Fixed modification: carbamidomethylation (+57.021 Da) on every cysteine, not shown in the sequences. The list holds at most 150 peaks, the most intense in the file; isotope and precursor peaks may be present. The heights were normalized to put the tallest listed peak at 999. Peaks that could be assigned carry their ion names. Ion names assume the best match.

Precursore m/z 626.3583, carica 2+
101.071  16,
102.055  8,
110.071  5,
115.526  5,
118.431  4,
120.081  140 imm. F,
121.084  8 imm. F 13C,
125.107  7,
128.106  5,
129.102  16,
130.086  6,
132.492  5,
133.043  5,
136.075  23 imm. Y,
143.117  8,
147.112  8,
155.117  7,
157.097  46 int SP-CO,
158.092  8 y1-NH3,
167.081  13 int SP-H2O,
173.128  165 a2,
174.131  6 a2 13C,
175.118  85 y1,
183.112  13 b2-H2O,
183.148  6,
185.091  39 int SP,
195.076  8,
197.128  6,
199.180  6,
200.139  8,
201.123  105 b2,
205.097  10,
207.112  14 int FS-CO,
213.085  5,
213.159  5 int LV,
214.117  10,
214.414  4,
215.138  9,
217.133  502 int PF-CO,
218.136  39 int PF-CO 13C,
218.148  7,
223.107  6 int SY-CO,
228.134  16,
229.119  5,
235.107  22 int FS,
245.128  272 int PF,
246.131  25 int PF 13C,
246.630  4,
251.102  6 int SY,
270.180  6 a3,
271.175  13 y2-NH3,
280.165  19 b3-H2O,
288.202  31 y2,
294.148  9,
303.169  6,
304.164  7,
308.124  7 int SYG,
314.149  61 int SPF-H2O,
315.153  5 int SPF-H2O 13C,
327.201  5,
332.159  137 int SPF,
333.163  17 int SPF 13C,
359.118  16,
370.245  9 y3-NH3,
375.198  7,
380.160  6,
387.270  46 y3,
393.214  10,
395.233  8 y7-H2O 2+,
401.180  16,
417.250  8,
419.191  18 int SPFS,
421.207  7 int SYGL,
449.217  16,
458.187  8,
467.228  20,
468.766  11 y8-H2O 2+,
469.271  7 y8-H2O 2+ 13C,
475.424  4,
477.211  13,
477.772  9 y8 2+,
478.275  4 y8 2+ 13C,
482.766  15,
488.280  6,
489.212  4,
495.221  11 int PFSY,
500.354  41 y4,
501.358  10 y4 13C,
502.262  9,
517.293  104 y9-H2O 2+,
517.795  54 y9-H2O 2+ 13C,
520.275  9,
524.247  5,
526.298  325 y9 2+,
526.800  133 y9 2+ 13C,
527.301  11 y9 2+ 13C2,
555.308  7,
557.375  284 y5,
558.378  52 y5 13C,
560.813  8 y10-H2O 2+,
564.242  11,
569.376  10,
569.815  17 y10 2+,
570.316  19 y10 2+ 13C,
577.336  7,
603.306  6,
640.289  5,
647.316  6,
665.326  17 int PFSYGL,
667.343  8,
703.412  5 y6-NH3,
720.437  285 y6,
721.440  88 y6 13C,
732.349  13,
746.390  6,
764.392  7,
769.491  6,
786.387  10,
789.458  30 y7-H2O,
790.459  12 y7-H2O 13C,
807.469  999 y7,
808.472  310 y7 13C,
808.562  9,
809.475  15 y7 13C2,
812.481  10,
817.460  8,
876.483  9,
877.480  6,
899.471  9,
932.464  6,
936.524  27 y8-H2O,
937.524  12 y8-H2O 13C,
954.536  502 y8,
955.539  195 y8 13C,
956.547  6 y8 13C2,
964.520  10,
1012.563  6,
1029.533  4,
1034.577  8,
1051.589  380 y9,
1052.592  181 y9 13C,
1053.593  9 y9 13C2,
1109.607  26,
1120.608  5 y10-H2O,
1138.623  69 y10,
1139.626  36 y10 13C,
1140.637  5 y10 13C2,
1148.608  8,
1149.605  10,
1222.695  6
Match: ISPFSYGLVLR - 99%
Calculated monoisotopic mass: 1250.7023 Da; Mass error: -0.2 ppm; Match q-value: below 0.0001; Observed mass: 1250.702 Da; Stretches of unproven order: none
Looks chimeric with: TVDDQVLPLISNVAHMK, charge 3, m/z 627.34; its peaks: y1 147.112, y7 786.387, y8 899.471, y9 1012.563, y10 1109.607, y11 1222.695

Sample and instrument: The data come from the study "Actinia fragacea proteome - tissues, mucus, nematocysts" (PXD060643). The sample was prepared from Actinia fragacea. Proteome survey of the sea anemone Actinia fragacea, comparing the venomous nematocyst extract with four tissues (acrorhagi, tentacles, mesenteric filaments, column) and mucus secretion. Nematocysts were isolated from pooled tentacles of specimen batches, and tissues and mucus were dissected from three specimens, to catalogue toxins, antimicrobial peptides and other bioactive proteins. Enzymatic digestion was performed using trypsin. Instrument: Q Exactive HF.